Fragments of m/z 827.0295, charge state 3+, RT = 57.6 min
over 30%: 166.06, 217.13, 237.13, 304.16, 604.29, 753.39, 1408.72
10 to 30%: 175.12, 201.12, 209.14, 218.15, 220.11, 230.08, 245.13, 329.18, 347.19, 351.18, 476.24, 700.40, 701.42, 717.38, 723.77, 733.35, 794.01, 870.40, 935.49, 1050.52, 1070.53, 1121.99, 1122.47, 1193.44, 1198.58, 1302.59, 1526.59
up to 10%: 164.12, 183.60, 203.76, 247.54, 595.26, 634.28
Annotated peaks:
218.15  y2
347.19  y3
476.24  y4
604.29  y6
717.38  y7
935.49  y9
1050.52  y10
1302.59  y12
1121.99  y20 2+
794.01  y21 3+
237.13  b2
351.18  b3
201.12  y2-NH3
329.18  y3-H2O
1526.59  b13-H2O
1122.47  b20-H2O 2+
209.14  a2
Ranking: {"VHNDAQSFDYDHDAFLGAEEAK": "90%"}
Formula: C108H151N29O39
Theoretical neutral mass: 2478.0724 Da
Share of listed intensity explained: 41%
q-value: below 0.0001
Protein: Calumenin (CALU, O43852)
Location: 38-59
Taxon: Homo sapiens
Residues whose order the peaks leave open: D4-Y10, D11-H12, A14-F15, G17-A18, A21-K22

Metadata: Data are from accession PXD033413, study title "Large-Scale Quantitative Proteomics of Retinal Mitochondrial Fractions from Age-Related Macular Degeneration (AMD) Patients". The sample originates from Homo sapiens. RPE pellets freeze/thawed, differential centrifugation to organelle-enriched fraction; surfactant cocktail extraction, precipitation, on-pellet tryptic digestion; nano-LC (65 cm C18, 180 min) Orbitrap Fusion Lumos DDA, HCD, 240k MS1 (IonStar label-free). The sample: material: retinal pigment epithelium, organelle-enriched fraction; clinical group: early AMD (Minnesota Grading System stage 2). Protease used: trypsin. What were the spectra measured on? Orbitrap Fusion Lumos.